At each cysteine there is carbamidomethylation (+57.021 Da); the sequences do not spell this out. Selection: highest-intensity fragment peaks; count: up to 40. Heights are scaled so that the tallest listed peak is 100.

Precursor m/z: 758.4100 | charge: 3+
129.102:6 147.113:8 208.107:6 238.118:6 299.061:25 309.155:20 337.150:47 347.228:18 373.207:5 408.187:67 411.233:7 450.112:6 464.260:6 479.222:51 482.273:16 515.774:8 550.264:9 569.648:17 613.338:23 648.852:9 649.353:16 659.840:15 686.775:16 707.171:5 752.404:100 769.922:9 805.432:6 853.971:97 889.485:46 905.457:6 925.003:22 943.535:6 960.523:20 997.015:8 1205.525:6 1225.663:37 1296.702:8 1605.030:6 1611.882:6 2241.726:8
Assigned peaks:
147.11	y1 +K
347.23	y3 +TV
943.54	y9
1225.66	y12 +PGQ
613.34	y12++
1296.70	y13 +A
648.85	y13++
769.92	y16++ +GGK
853.97	y18++ +PA
889.49	y19++ +A
925.00	y20++ +A
960.52	y21++ +A
129.10	y1-H2O
208.11	b2-H2O
337.15	b4-NH3
408.19	b5-NH3
479.22	b6-NH3
550.26	b7-NH3
515.77	b13-H2O++
905.46	b21-H2O++
752.40	precursor-H2O+++
411.23	internal PAGGK
482.27	internal PAGGKA
Suggested sequence: QPGAAAAPAGGKAPGQHGGFVVTVK (confidence 90%)
Mods: none | Chemical formula: C101H161N31O29 | Protein: SWI/SNF-related matrix-associated actin-dependent regulator of chromatin subfamily E member 1-related (HMG20B, Q9P0W2) | Location: 7-31 | Taxon: Homo sapiens | Measured neutral mass: 2272.208 Da | Residues the ladder does not order: Q1-A4, P8-A9, G10-K12, P14-Q16, H17-V22, T23-V24

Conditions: This sample is of Homo sapiens origin. Enzyme: trypsin. Peptide fragmentation: HCD.